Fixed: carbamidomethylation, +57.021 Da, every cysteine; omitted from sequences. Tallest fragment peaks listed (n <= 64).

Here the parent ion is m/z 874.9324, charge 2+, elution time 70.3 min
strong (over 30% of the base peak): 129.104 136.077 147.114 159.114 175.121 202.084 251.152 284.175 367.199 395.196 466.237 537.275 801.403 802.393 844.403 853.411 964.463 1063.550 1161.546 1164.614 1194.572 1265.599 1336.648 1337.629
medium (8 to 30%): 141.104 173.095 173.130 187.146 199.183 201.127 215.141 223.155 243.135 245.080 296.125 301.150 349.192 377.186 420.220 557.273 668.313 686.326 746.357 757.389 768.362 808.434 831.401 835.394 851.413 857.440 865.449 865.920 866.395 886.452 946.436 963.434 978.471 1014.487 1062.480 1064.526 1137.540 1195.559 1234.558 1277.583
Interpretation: EPSVAAMVYPFTGDHK
How sure: very strong
Explained intensity: 41%; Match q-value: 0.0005; From protein: ATP-citrate synthase (ACLY, P53396); Species: Homo sapiens; Neutral mass: 1747.850 Da; Cleavage: one end was not made by the enzyme
Fragment ions: 129.104 -> y_1-H2O, 136.077 -> Imm-Y, 147.114 -> y_1, 284.175 -> y_2, 296.125 -> b_3-H2O, 395.196 -> b_4-H2O, 466.237 -> b_5-H2O, 537.275 -> b_6-H2O, 557.273 -> y_5, 668.313 -> b_7-H2O, 686.326 -> b_7, 801.403 -> y_7, 865.920 -> precursor-H2O^2, 964.463 -> y_8, 1194.572 -> y_10, 1265.599 -> y_11, 1336.648 -> y_12

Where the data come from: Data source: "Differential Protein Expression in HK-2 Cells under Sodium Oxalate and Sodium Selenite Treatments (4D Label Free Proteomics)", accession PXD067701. The sample under study is from Homo sapiens. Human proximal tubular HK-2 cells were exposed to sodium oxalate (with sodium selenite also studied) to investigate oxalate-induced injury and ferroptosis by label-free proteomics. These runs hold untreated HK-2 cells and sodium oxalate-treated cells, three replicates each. Sample details: strain: HK-2; material: cells. The digest was prepared with trypsin. Spectra were recorded on Q Exactive using HCD fragmentation.